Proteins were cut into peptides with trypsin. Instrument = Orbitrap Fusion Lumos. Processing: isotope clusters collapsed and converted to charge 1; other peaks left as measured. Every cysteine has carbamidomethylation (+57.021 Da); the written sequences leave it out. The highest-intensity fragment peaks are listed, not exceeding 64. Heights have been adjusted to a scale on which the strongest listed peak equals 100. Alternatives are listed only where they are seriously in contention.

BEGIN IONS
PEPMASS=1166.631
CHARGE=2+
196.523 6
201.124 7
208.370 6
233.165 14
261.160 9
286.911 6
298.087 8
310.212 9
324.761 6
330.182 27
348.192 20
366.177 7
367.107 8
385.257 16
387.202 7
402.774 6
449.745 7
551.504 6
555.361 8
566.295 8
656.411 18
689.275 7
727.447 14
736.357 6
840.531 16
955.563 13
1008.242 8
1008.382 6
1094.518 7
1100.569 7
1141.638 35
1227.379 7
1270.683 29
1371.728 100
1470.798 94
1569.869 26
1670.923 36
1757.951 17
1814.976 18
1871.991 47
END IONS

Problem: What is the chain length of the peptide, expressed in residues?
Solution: 22 residues in total.

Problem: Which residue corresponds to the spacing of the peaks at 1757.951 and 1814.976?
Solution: Subtraction gives 57.025, which matches the residue mass of glycine (G) (57.021).

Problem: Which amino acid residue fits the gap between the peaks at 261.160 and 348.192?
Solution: It works out to 87.032, which fits serine (S) (residue mass 87.032).

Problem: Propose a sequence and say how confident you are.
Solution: LFSIGGSTVVTEWDLATGLPLR
Assignment confidence: 99%

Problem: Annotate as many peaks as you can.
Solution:
- 201.124: int. SI
- 233.165: a2
- 261.160: b2
- 330.182: b3-H2O
- 348.192: b3
- 385.257: y3
- 555.361: y5
- 656.411: y6
- 727.447: y7
- 840.531: y8
- 955.563: y9
- 1141.638: y10
- 1270.683: y11
- 1371.728: y12
- 1470.798: y13
- 1569.869: y14
- 1670.923: y15
- 1757.951: y16
- 1814.976: y17
- 1871.991: y18

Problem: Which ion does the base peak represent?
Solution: The annotation at m/z 1371.728 is y12, which stands for the last 12 residues (TEWDLATGLPLR), charge 1+.